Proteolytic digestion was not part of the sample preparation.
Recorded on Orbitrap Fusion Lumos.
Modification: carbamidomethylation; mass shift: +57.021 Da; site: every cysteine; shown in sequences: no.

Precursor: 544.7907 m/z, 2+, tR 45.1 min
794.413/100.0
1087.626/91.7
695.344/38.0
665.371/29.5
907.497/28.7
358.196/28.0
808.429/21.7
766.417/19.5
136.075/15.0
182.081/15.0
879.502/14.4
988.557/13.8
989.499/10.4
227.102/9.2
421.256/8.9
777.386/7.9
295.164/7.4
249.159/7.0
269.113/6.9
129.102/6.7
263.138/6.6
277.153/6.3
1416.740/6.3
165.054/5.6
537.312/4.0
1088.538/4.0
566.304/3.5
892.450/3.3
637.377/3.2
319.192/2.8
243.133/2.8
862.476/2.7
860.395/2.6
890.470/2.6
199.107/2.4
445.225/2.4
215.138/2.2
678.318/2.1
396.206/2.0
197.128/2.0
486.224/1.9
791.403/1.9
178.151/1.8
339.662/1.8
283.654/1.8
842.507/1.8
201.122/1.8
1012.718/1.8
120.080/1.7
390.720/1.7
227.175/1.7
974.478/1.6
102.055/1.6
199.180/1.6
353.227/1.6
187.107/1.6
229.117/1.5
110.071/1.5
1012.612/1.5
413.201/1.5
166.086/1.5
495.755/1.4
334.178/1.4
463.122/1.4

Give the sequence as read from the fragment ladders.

Precursor: m/z 544.7907; charge: 2+; neutral mass: 1087.567 Da.

Take water plus a proton (19.018) as the start and read the y series from the C-terminus:
y1 182.081: +163.063 = Y
y2 295.164: +113.083 = L/I
y? 892.450: +597.286 = an unread stretch
y? 989.499: +97.049 = P
From the last y ion up to MH+: 99.08 = V

With a proton (1.007) as the starting point, the b ladder from the N-terminus reads:
b2 197.128: +196.121 = a gap that fits P + V (order open)
b3 353.227: +156.099 = R
b5 537.312: +184.085 = a gap that fits P + S (order open)
b6 665.371: +128.059 = Q
b7 794.413: +129.042 = E
b8 907.497: +113.084 = L/I
The whole peptide (MH+ - H2O) lies 163.07 above the last b ion, matching Y

Result: VPR(184.085 Da)QELY, incomplete where a mass is shown. L = Leu or Ile.

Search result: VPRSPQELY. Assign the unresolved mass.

184.085 = SP (calculated 184.085)
Calculated mass 1087.566 Da; observed 1087.567 Da.

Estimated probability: 0.99
Explained peaks: [(182.081, "y1+ +Y"), (295.164, "y2+ +L"), (892.450, "y7+"), (989.499, "y8+ +P"), (197.128, "b2+ +VP"), (353.227, "b3+ +R"), (537.312, "b5+ +SP"), (665.371, "b6+ +Q"), (794.413, "b7+ +E"), (907.497, "b8+ +L"), (277.153, "y2-H2O+"), (777.386, "b7-NH3+"), (890.470, "b8-NH3+"), (637.377, "a6+"), (766.417, "a7+"), (879.502, "a8+"), (566.304, "int PRSPQ"), (695.344, "int PRSPQE"), (102.055, "imm(E)"), (136.075, "imm(Y)")]